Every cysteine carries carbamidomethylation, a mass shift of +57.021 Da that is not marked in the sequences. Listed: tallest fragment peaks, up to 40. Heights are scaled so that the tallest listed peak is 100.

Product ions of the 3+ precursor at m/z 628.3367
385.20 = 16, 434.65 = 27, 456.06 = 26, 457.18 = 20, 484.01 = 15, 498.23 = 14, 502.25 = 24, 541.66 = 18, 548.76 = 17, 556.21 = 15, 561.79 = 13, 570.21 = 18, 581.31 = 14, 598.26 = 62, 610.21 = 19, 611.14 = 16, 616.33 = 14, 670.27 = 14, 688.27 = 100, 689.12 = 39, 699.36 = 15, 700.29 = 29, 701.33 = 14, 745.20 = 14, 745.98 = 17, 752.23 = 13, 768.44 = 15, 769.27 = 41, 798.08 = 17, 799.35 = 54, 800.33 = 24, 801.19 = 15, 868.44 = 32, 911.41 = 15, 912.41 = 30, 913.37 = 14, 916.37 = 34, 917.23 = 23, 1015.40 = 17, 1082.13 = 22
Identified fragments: 688.27 (y6), 916.37 (y8 +DL), 1015.40 (y9 +V), 502.25 (b4), 769.27 (b7 +PGI), 868.44 (b8 +V), 434.65 (b8²⁺), 541.66 (b10²⁺ +VD), 598.26 (b11²⁺ +L), 670.27 (y6-H2O), 752.23 (b7-NH3), 484.01 (b4-H2O or b9²⁺), 689.12 (y6+i), 917.23 (y8+i)
Rank 1: NCNLPGIVVDLPTLTEK [90%]
Mods: only the fixed ones; Formula: C82H139N21O27S; Explained intensity: 48%; Species: Oryza sativa; Precursor neutral mass: 1881.988 Da; Order not fixed by the main ion series: N1-L4, P5-I7, P12-K17

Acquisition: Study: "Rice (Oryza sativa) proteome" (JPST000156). Sample origin: Oryza sativa. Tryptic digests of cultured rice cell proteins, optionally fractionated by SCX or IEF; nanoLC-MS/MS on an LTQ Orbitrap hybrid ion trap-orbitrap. Sample details: material: undifferentiated cultured cells; extract: tryptic digest. Proteolysis was carried out with trypsin. Spectra were acquired on LTQ Orbitrap. The fragment scans are low resolution (about ±0.5 m/z).